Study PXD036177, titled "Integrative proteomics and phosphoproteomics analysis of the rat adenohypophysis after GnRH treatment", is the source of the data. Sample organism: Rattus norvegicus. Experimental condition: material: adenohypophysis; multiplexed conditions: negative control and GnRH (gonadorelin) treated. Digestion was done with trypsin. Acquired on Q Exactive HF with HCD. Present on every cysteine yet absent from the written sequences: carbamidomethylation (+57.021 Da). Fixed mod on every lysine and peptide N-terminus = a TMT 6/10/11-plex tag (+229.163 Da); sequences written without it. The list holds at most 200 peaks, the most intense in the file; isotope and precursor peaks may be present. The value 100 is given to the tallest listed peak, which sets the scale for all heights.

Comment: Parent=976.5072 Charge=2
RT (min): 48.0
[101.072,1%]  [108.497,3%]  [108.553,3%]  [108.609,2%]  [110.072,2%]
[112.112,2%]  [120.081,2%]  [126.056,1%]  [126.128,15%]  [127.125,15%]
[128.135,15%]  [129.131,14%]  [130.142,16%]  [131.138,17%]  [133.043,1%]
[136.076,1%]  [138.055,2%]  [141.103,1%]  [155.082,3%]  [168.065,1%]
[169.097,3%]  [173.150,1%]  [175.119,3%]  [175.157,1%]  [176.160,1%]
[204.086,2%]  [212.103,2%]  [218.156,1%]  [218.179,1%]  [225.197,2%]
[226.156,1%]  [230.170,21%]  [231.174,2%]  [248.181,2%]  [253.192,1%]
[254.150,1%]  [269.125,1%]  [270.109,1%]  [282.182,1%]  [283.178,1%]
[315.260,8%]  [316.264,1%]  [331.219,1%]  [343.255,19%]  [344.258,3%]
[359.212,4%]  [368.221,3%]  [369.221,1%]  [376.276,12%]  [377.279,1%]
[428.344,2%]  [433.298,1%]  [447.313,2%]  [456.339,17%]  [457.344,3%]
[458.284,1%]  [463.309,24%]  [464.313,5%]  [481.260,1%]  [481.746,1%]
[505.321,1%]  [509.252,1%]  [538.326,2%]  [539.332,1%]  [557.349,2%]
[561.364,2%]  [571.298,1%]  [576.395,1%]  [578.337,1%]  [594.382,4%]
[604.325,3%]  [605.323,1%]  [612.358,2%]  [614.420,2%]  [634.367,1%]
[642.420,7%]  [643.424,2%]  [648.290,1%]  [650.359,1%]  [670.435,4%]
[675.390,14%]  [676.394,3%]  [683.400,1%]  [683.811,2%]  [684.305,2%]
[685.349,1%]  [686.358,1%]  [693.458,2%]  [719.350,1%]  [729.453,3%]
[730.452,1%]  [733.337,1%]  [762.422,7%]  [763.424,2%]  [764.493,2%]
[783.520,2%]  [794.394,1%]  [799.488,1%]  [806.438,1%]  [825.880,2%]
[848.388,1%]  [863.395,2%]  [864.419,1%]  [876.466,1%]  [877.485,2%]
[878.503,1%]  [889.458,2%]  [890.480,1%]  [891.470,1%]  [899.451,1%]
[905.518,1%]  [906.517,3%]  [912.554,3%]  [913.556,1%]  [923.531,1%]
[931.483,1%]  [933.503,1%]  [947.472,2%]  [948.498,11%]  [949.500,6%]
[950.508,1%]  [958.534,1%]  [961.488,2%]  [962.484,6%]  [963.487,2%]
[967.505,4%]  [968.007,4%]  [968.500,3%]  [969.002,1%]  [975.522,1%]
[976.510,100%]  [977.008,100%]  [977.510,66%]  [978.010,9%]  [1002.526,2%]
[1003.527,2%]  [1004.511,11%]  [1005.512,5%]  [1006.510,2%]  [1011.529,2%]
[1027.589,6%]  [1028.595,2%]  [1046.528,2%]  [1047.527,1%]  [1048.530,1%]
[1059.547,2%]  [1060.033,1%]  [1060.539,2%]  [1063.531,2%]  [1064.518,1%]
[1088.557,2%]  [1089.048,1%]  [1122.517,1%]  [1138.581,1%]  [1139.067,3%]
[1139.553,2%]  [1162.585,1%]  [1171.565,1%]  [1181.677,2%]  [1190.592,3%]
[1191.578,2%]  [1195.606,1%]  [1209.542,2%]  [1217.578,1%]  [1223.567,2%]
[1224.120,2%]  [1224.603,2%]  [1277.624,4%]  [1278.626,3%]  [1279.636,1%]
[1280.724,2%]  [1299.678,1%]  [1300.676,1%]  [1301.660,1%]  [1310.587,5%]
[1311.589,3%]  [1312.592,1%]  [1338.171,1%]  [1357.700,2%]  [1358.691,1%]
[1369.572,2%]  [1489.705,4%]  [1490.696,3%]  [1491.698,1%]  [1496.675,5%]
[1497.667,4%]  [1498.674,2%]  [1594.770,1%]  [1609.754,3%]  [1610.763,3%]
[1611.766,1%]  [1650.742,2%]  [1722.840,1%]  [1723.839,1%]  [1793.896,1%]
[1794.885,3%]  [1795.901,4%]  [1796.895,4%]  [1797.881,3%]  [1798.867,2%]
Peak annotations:
376.276,y1 +K
463.309,y2 +S
578.337,y3 +D
675.390,y4 +P
762.422,y5 +S
948.498,y6 +W
1063.531,y7 +D
1223.567,y8 +C
1310.587,y9 +S
1496.675,y10 +W
1609.754,y11 +I
343.255,b1 +I
456.339,b2 +I
642.420,b3 +W
729.453,b4 +S
1004.511,b6 +CD
1190.592,b7 +W
1277.624,b8 +S
1489.705,b10 +PD
931.483,y6-NH3
315.260,a1
428.344,a2
614.420,a3
967.505,precursor-H2O 2+
976.510,precursor 2+
133.043,imm. C(cam)
230.170,cleaved tag
126.128,reporter
127.125,reporter
128.135,reporter
129.131,reporter
130.142,reporter
131.138,reporter
231.174,cleaved tag isotope
316.264,a1 isotope
344.258,b1 isotope
377.279,y1 isotope
457.344,b2 isotope
464.313,y2 isotope
643.424,b3 isotope
676.394,y4 isotope
730.452,b4 isotope
763.424,y5 isotope
949.500,y6 isotope
950.508,y6 2nd isotope
968.007,precursor-H2O 2+ isotope
968.500,precursor-H2O 2+ 2nd isotope
969.002,precursor-H2O 2+ 3rd isotope
977.008,precursor 2+ isotope
977.510,precursor 2+ 2nd isotope
978.010,precursor 2+ 3rd isotope
1005.512,b6 isotope
1006.510,b6 2nd isotope
1278.626,b8 isotope
1279.636,b8 2nd isotope
1311.589,y9 isotope
1312.592,y9 2nd isotope
1490.696,b10 isotope
1491.698,b10 2nd isotope
1497.667,y10 isotope
1498.674,y10 2nd isotope
1610.763,y11 isotope
1611.766,y11 2nd isotope
Best match: IIWSCDWSPDSK (prob. 99%)
Molecular formula: C83[13C]8H136N18[15N]2O25S; Calculated monoisotopic mass: 1950.9915 Da; Explained intensity: 73%; Bond coverage: 11 of 11; Protein match: Elongator complex protein 2 (Elp2, Q496Z0); Order not shown by the fragments: none